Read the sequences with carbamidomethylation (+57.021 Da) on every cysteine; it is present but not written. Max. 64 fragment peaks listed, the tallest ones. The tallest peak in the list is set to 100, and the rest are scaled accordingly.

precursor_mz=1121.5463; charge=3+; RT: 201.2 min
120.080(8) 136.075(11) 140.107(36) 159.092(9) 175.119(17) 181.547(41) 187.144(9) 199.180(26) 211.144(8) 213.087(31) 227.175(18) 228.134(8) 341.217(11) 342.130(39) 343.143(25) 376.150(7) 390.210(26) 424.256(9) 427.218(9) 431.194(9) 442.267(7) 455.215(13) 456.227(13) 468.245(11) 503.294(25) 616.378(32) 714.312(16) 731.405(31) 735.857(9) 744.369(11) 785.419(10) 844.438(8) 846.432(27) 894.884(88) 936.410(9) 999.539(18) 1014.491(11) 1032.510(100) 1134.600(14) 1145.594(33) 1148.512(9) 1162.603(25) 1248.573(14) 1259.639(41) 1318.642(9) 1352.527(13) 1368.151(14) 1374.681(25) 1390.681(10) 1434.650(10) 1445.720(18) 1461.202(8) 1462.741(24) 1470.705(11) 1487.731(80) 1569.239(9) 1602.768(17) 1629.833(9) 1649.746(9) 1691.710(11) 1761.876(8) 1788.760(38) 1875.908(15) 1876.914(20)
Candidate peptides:
1) LLNTWTNRYPDAK(prop)MDPMNIWDDIITNR: fairly confident, 90%
Calculated monoisotopic mass: 3361.6224 Da
Order not shown by the fragments: T6-R8, P10-D11, M17-N18, T25-N26
Explained peaks: y(1) at 175.119, y(3) at 390.210, y(4) at 503.294, y(5) at 616.378, y(6) at 731.405, y(7) at 846.432, y(8) at 1032.510, y(9) at 1145.594, y(11) at 1390.681, y(12) at 1487.731, y(12)^2 at 744.369, y(13) at 1602.768, y(22)^2 at 1368.151, y(23)^2 at 1461.202, b(2) at 227.175, b(3) at 341.217, b(4) at 442.267, b(8) at 999.539, b(9) at 1162.603, b(11) at 1374.681, b(12) at 1445.720, b(13) at 1629.833, b(15) at 1875.908, y(12)-NH3 at 1470.705, y(12)-NH3^2 at 735.857, b(4)-H2O at 424.256, a(2) at 199.180, a(9) at 1134.600, int(PD) at 213.087, int(LN) at 228.134, int(PMN) at 343.143, int(YPD) at 376.150, int(K(prop)MD) at 431.194, int(PMNI) at 456.227, int(PDAK(prop)) at 468.245, int(PDAK(prop)MD) at 714.312, immonium Y at 136.075, immonium W at 159.092, b(15) isotope at 1876.914

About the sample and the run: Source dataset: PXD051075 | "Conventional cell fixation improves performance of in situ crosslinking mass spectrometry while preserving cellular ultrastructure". Species in the dataset: Escherichia coli and Homo sapiens. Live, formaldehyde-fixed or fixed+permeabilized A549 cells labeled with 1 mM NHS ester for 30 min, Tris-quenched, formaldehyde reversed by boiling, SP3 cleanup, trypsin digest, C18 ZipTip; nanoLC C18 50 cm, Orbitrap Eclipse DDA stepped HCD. Recorded for this sample: strain: A549; material: cells; treatment: no fixation; dose: 1 mM labeling reagent; time: 30 min labeling; medium: Ham's F-12K with 10% FBS. The protease used was trypsin. The peptide ions were fragmented by HCD; the mass spectrometer was Orbitrap Eclipse.